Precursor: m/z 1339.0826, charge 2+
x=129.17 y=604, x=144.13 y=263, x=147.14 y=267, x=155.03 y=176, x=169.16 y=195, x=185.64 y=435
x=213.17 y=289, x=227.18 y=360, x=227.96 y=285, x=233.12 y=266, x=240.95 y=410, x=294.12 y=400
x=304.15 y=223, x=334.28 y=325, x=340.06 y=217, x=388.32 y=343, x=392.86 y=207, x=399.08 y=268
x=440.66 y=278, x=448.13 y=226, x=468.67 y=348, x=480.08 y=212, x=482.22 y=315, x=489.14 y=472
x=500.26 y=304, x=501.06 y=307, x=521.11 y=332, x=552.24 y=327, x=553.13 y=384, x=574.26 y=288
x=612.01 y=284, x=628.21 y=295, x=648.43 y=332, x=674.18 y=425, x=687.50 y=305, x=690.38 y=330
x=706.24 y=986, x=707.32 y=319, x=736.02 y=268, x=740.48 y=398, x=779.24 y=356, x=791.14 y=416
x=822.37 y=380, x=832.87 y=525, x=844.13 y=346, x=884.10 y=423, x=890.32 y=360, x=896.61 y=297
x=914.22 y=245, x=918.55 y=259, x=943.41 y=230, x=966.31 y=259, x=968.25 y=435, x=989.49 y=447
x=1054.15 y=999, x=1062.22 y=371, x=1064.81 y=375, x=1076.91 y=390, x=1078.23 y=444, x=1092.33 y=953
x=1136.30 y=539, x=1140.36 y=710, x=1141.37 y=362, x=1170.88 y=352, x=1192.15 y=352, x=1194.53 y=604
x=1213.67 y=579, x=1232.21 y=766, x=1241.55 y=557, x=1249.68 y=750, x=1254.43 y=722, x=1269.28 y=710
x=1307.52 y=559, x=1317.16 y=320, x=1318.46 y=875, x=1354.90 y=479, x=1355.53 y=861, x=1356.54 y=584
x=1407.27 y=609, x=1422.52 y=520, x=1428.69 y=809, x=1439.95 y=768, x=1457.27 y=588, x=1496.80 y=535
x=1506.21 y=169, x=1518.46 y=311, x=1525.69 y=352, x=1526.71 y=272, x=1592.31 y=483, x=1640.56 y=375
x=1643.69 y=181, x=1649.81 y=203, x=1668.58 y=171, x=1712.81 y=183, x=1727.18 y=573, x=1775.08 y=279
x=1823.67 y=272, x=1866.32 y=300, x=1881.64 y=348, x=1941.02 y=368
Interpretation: YDSGQDLEEDGLNTGDFDANNIFK, probability 90%
Precursor error: +1.6 ppm
Intensity explained: 18%
Cleavages seen: 11 of 23
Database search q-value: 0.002
Protein's organism: Xenopus laevis
Stretches of unproven order: Y1-L7, G11-L12, G15-D16, F17-D18, A19-N20, N21-I22
Fragment assignments:
- 147.14: y1
- 294.12: y2
- 521.11: y4
- 706.24: y6
- 707.32: y6 iso1
- 779.24: b7
- 890.32: b8-H2O
- 968.25: y8
- 1140.36: y10
- 1141.37: y10 iso1
- 1241.55: y11
- 1355.53: y12
- 1356.54: y12 iso1
- 1525.69: y14
- 1526.71: y14 iso1
- 1640.56: y15

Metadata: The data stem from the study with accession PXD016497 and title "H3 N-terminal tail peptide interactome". Organism: Xenopus laevis. Sample details: material: egg extract; extract: biotinylated H3.3 N-terminal tail peptide pull-down, streptavidin beads. Digestion was done with trypsin. Instrument: Orbitrap Fusion (fragmentation by HCD). Fragment m/z values are accurate only to about 0.5.